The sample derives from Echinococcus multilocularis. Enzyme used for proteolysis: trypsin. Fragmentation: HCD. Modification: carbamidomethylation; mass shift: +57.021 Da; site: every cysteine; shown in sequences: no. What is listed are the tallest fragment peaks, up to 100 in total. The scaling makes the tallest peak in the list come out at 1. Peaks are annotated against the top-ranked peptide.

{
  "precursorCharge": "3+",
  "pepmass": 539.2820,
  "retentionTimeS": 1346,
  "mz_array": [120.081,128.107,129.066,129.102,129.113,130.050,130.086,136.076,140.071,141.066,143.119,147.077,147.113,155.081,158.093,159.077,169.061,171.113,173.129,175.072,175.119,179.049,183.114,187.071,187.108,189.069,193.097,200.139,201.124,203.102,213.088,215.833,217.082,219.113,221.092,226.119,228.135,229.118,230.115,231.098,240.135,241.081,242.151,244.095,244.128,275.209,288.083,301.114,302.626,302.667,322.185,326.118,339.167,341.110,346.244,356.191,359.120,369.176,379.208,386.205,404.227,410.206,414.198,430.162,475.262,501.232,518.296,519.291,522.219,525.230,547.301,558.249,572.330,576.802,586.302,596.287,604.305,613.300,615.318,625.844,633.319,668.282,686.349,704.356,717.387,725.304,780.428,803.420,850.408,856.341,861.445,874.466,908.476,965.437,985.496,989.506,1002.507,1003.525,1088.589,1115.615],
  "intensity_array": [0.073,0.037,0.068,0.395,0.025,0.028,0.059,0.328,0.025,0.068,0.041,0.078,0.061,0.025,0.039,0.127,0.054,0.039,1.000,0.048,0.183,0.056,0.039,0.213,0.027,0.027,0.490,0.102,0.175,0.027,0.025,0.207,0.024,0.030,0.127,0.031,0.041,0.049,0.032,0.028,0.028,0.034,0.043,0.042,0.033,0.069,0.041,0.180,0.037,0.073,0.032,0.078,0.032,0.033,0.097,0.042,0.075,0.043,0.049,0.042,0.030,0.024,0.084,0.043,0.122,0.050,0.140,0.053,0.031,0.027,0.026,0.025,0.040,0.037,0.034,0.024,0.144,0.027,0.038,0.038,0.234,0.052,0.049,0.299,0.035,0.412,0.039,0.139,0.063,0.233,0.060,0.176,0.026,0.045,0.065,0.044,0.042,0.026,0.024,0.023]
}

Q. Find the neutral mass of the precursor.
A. Using (m/z − 1.00728) × 3, the mass is 1614.824 Da.

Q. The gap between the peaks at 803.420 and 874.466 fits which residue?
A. The separation is 71.046, consistent with alanine (A) at residue mass 71.037.

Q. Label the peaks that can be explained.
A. 129.102 [y1-H2O] | 130.086 [y1-NH3] | 147.113 [y1] | 173.129 [a2] | 183.114 [b2-H2O] | 201.124 [b2] | 240.135 [b3-H2O] | 242.151 [internal AVA] | 244.095 [internal ADG] | 275.209 [y2] | 288.083 [internal DGD] | 301.114 [internal GEN] | 346.244 [y3] | 356.191 [internal NLQ] | 359.120 [internal ADGD] | 369.176 [b4-H2O] | 414.198 [internal LGEN] | 501.232 [b5] | 518.296 [y5] | 615.318 [y12++] | 633.319 [y6] | 686.349 [y7-H2O] | 704.356 [y7] | 803.420 [y8] | 874.466 [y9] | 985.496 [y10-NH3] | 1002.507 [y10] | 1115.615 [y11]

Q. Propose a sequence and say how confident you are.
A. SLGENLQAVADGDAKK
Confidence in the match: 99%
Likely also present: GYMGECGFR/2 at m/z 538.72, with 175.119 [y1] | 221.092 [b2] | 322.185 [y2] | 379.208 [y3] | 668.282 [y5] | 725.304 [y6] | 856.341 [y7]